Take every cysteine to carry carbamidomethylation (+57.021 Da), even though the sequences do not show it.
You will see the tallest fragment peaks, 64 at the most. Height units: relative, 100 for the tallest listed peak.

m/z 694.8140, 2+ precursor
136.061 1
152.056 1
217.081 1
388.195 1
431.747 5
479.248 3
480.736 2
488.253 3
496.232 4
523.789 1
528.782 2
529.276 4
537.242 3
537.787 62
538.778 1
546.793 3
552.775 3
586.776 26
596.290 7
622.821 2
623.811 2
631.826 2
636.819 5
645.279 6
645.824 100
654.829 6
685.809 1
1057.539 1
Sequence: no confident match

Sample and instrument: The study covers Saccharomyces cerevisiae and Homo sapiens. Data were collected on Orbitrap Fusion Lumos.